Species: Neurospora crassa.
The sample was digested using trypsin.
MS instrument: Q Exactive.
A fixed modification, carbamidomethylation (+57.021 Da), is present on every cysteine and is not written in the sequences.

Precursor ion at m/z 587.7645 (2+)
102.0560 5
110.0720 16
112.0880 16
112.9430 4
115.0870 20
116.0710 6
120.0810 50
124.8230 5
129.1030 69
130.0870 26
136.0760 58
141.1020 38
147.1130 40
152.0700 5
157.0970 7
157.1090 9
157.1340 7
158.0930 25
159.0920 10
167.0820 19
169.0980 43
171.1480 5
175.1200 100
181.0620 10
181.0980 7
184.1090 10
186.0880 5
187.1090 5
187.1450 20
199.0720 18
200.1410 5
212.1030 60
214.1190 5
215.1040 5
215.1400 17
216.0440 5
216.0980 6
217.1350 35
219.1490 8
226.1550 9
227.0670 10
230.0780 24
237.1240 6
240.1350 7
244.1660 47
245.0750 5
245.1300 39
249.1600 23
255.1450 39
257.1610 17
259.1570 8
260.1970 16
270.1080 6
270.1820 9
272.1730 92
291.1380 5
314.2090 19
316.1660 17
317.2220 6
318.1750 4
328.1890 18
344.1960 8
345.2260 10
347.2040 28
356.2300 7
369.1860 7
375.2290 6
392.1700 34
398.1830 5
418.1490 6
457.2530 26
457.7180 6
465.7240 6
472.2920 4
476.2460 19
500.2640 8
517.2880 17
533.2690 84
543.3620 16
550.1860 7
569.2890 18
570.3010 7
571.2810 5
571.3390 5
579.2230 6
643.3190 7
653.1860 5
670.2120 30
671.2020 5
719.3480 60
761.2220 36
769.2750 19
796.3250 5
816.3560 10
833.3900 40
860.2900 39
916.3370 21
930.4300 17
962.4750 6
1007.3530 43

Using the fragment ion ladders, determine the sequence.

For the precursor at m/z 587.7645 in charge state 2+, the neutral mass is 1173.514 Da.

We read the y series from the C-terminus, starting from water plus a proton (19.018):
y1 175.1200: +156.1022 = R
y3 347.2040: +172.0840 = a mass that would fit A + T
y4 476.2460: +129.0420 = E
y5 533.2690: +57.0230 = G
y6 719.3480: +186.0790 = W
y7 833.3900: +114.0420 = N
y8 930.4300: +97.0400 = P
Intact peptide (MH+) less the final y ion: 244.09 = a mass that would fit M(+15.99) + P

Putting the steps together: <244.09>PNWGE<172.0840>R. This is not a full sequence.

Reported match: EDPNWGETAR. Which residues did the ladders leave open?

244.09 = ED (calculated 244.070)
172.0840 = TA (calculated 172.085)
Peptide mass: 1173.505 Da (calculated).

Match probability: 90%
Interpreted peaks: {"175.1200": "y1", "533.2690": "y5", "719.3480": "y6", "833.3900": "y7", "347.2040": "y3", "158.0930": "y1-NH3", "476.2460": "y4", "930.4300": "y8", "112.0880": "imm R-NH3", "159.0920": "imm W", "816.3560": "y7-NH3", "227.0670": "b2-H2O", "157.1090": "y1-H2O", "465.7240": "y8 2+", "102.0560": "a1", "398.1830": "int. PNW", "245.0750": "b2"}